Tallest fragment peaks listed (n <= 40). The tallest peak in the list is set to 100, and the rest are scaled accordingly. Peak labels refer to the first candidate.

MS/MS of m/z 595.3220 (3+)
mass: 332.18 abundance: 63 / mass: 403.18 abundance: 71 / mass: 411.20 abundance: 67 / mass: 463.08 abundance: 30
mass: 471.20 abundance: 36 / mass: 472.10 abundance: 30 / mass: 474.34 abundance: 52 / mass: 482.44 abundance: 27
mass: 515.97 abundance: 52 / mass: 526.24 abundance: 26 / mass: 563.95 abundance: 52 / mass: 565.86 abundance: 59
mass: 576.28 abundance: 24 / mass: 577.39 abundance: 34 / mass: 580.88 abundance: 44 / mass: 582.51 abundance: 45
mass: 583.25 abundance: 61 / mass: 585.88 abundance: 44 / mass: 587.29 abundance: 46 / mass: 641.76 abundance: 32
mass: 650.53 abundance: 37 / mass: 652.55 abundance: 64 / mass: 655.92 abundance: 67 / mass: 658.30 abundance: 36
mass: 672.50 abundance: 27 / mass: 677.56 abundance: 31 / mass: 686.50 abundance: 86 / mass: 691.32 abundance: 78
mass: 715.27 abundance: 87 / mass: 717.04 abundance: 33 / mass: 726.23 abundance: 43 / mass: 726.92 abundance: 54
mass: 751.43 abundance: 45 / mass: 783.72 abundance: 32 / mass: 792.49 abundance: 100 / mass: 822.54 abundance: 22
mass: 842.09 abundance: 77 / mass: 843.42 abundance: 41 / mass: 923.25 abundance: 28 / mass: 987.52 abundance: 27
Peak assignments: y3 at 332.18; y4 at 403.18; y5 at 474.34; y6 at 587.29; y7 at 658.30; y8 at 715.27; y9 at 843.42; y14^2+ at 677.56; y16^2+ at 792.49; y17^2+ at 842.09; b9^2+ at 471.20; b11^2+ at 563.95; b13^2+ at 655.92; b14^2+ at 691.32; b15^2+ at 726.92; b5-H2O or b10-H2O^2+ at 526.24
Match: TVDDIQAVVQGAIAAGQK (secure)
Mods: none
Formula: C76H130N22O27
Theoretical neutral mass: 1782.9476 Da
Explained intensity: 48%
Bond coverage: 10 of 17
Stretches of unproven order: I5-V9, G16-K18

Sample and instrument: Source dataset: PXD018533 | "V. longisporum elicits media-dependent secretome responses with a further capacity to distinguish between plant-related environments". Material from Verticillium longisporum was analysed. Conditions of this sample: strain: Vl43; material: culture supernatant (exoproteome); medium: simulated xylem medium; time: 4 days in test medium after 4 days pre-culture. Enzyme used for proteolysis: trypsin. Spectra were recorded on LTQ Orbitrap Velos using CID fragmentation. Fragment masses are of low resolution, good to about 0.5 m/z.